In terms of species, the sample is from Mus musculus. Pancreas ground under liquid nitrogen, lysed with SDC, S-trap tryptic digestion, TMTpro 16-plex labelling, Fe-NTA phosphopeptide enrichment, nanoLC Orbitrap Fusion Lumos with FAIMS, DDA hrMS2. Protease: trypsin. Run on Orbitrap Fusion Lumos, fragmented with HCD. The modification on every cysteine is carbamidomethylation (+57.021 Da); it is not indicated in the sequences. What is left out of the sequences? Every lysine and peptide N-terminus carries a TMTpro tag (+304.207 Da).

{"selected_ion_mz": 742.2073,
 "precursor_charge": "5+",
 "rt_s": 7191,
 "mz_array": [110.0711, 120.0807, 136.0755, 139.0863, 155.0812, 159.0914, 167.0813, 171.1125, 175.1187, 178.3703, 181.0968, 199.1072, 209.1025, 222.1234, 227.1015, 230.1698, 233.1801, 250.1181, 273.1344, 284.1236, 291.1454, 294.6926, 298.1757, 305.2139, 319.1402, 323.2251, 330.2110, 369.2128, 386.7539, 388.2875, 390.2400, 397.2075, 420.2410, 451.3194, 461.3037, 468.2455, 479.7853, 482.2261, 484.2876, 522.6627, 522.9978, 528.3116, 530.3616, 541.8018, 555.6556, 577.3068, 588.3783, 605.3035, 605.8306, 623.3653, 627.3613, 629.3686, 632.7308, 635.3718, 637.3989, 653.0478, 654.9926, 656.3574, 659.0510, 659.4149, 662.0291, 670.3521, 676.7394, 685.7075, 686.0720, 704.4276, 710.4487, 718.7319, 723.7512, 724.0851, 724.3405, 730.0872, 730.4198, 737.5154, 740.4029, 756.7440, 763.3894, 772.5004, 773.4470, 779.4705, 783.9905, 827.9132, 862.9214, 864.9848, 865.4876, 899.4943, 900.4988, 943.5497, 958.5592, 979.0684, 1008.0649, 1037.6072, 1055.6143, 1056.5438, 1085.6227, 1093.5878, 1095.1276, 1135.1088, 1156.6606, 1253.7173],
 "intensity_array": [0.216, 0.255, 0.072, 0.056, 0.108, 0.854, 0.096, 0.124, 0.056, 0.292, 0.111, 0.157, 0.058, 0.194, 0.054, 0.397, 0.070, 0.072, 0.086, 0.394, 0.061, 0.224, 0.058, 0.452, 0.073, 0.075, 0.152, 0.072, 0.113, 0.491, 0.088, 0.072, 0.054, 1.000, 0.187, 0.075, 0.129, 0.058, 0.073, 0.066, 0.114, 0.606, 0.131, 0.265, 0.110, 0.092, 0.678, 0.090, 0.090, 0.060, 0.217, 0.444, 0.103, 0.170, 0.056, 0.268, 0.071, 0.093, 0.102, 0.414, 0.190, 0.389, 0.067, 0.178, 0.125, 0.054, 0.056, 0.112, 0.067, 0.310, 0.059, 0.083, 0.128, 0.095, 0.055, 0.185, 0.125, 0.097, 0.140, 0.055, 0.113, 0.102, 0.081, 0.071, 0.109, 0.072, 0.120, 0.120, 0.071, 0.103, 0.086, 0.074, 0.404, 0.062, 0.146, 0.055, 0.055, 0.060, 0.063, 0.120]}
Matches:
1. KGS[Phospho]KVGDFGDAVNWPTPGEIAHK	near certain
Modifications: phosphorylation on S3
Monoisotopic mass: 3706.0026 Da
Mass error: -0.7 ppm
Matched intensity: 55%
Cleavages seen: 14 of 22
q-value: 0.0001
Protein match: La-related protein 1 (Larp1, Q6ZQ58)
Neutral mass: 3706.000 Da
Order taken from the database: G2-D7, F8-D10, G18-E19
Matched peaks:
mz,ion
451.3194,y1+
159.0914,immonium W
588.3783,y2+
528.3116,y7++
305.2139,whole tag
659.4149,y3+
1055.6143,y7+
284.1236,internal PGE
120.0807,immonium F
294.6926,y2++
627.3613,y9++
110.0711,immonium H
662.0291,b10+++
756.7440,b13+++
685.7075,b11+++
199.1072,internal PT
330.2110,y3++
1085.6227,b13-H3PO4++
479.7853,y6++
171.1125,internal AV
1253.7173,y9+
943.5497,b10-H3PO4++
783.9905,b7-H3PO4++
386.7539,y4++
718.7319,b12+++
181.0968,internal PT-H2O
555.6556,b7+++
155.0812,internal PG
979.0684,b11-H3PO4++
772.5004,y4+
737.5154,b1+
605.3035,internal PGEIAH
468.2455,internal PGEIA
1037.6072,y7-H2O+
397.2075,internal PGEI
958.5592,y6+
1156.6606,y8+
482.2261,internal PTPGE
209.1025,internal AH
704.4276,internal KVGD